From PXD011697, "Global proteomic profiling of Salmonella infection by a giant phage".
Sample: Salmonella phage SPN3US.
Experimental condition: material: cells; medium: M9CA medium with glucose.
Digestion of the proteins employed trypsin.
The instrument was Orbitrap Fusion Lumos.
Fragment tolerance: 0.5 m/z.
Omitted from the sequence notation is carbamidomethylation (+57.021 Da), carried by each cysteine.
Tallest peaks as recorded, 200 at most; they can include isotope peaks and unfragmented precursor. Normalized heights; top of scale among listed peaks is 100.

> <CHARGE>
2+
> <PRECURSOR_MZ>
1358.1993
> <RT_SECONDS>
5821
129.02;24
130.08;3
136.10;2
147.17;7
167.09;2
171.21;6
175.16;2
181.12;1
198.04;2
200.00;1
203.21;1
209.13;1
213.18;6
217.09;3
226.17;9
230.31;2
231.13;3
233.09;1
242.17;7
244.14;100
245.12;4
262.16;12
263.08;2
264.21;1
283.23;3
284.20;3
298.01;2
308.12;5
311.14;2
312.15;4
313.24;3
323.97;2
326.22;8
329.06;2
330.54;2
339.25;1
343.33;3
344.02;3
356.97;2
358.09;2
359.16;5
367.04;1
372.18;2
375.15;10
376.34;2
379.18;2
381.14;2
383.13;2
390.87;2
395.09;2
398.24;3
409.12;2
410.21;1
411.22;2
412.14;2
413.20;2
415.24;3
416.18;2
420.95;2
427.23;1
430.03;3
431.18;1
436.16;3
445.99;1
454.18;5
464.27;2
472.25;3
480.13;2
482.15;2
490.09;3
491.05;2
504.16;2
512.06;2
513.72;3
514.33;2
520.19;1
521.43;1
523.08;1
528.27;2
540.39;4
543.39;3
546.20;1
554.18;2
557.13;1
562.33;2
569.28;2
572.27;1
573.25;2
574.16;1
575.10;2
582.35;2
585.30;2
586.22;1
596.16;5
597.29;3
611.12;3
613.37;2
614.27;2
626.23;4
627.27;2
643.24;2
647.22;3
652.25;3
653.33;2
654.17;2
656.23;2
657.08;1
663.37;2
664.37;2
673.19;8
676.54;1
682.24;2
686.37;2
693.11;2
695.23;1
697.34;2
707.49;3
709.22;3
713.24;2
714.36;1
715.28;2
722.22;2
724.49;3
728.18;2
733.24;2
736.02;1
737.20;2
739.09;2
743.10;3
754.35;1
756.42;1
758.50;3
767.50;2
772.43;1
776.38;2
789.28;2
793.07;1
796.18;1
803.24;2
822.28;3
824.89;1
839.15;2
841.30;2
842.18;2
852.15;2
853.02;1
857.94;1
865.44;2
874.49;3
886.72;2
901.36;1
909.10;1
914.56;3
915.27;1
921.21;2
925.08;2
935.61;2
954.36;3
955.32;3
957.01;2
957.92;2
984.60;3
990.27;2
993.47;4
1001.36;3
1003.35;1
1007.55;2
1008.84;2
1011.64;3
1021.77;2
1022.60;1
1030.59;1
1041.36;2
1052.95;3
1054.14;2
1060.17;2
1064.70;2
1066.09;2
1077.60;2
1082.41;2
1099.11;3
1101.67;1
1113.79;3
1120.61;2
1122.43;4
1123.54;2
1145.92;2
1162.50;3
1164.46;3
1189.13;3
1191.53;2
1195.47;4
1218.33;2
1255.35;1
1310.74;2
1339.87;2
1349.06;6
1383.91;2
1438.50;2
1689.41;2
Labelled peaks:
  147.17 y1
  244.14 y2
  359.16 y3
  673.19 y6
  914.56 y8
  1001.36 y9
  1164.46 y10
  231.13 b2
  344.02 b3
  1011.64 b9
  1082.41 b10
  1195.47 b11
  129.02 y1-H2O
  226.17 y2-H2O
  213.18 b2-H2O
  326.22 b3-H2O
  865.44 b8-H2O
  993.47 b9-H2O
Matches:
- [+42.0106]-STLKPEGQQALDQLYSQLSNLDPK - 85%
Modifications: acetylation on the N-terminus
Bond coverage: 12 of 23
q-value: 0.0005